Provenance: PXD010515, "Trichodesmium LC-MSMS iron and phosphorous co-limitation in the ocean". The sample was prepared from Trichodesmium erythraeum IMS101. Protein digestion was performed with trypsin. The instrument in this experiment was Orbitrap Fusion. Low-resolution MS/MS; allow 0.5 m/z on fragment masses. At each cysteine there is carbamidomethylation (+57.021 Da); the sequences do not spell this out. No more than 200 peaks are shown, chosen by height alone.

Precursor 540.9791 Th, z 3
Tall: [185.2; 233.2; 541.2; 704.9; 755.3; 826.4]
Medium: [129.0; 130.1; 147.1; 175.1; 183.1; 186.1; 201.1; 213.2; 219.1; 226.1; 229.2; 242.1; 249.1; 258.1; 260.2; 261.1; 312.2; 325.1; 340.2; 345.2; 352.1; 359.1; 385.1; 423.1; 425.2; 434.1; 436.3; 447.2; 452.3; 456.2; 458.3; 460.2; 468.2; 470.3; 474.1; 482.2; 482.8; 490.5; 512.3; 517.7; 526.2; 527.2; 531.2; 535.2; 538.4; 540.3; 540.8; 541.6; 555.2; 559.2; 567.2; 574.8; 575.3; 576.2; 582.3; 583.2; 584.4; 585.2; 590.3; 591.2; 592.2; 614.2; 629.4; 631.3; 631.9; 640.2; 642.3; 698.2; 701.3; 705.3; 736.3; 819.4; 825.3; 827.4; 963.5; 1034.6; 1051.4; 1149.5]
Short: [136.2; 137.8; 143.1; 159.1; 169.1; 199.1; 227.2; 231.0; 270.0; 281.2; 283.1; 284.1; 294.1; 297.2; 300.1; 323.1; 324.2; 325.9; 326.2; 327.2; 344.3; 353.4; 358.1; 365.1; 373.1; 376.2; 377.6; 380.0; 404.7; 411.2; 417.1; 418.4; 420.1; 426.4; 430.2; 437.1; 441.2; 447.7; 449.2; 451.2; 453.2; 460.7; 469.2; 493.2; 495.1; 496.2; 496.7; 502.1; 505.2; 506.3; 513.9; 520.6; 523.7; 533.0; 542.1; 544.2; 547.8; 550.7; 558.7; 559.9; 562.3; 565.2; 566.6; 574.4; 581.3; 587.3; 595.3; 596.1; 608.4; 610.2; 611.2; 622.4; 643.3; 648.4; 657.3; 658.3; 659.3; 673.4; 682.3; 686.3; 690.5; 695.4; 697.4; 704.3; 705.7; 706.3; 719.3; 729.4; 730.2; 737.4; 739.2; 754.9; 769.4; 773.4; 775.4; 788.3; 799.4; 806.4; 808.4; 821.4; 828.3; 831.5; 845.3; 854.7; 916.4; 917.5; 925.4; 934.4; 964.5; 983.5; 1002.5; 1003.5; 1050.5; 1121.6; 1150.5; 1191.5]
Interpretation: LVFLNAHGGQPQVLK
Confidence: 99%
Theoretical neutral mass: 1619.9148 Da | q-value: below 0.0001 | Observed mass: 1619.915 Da | Order not shown by the fragments: L1-V2, G9-Q10, P11-V13
Fragment assignments:
ion	m/z
y1-H2O+	129.0
y1+	147.1
a2+	185.2
b2+	213.2
y2+	260.2
y11++	574.8
y5+	584.4
b5+	587.3
y12++	631.3
b6+	658.3
y13++	704.9
y7+	769.4
y8+	826.4
y8+ iso1	827.4
y9+	963.5
y9+ iso1	964.5
y10+	1034.6